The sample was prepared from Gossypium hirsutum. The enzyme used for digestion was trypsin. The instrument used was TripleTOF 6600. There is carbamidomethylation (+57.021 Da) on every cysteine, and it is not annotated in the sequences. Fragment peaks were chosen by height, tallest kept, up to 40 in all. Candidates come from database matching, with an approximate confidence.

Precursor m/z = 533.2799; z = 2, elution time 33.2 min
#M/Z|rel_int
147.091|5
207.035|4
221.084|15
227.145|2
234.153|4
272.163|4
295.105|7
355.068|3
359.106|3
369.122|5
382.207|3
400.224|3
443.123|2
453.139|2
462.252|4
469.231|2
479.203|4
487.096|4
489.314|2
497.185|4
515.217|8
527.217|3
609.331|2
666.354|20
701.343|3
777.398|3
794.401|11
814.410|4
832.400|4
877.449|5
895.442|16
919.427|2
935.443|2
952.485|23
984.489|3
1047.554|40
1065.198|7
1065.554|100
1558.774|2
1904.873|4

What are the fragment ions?
272.163 (b3), 382.207 (b4-H2O), 400.224 (b4), 609.331 (y5), 666.354 (y6), 794.401 (y7), 814.410 (b8-H2O), 877.449 (y8-H2O), 935.443 (y9-NH3), 952.485 (y9)

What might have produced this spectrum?
LGTQGFEVSK 99%